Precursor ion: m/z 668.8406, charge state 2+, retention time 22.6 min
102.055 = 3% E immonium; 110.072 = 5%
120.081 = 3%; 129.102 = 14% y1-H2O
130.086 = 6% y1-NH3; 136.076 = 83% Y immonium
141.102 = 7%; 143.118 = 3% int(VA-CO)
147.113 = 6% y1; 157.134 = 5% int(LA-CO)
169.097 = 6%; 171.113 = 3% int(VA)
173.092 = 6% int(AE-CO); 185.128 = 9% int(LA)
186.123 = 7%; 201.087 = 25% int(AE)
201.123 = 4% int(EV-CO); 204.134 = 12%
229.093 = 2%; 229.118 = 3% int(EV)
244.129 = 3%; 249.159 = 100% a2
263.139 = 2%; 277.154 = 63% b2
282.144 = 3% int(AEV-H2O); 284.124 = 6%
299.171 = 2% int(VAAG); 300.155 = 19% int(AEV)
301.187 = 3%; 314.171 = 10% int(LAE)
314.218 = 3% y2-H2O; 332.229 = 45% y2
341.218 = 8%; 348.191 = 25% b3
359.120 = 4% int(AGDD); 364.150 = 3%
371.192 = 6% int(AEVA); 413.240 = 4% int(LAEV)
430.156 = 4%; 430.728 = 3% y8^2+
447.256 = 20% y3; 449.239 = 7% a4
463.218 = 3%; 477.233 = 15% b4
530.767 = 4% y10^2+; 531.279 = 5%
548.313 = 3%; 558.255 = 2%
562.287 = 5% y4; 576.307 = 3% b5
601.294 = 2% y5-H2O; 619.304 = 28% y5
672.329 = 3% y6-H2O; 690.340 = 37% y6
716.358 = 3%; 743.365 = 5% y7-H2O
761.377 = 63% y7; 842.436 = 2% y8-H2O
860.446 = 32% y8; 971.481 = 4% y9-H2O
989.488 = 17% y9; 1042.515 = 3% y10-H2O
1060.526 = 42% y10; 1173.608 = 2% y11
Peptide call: YLAEVAAGDDK(+57.02)K
Confidence in the match: 0.75
Observed mass: 1335.667 Da

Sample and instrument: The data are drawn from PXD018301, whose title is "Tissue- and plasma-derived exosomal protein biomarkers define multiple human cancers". The study's record names Homo sapiens and Mus musculus. Sample details: strain: 4T1 (breast cancer cell line); material: exosomes from cell culture supernatant; extract: sequential ultracentrifugation, tryptic digest. The digestion used trypsin. Fragmentation was carried out by HCD.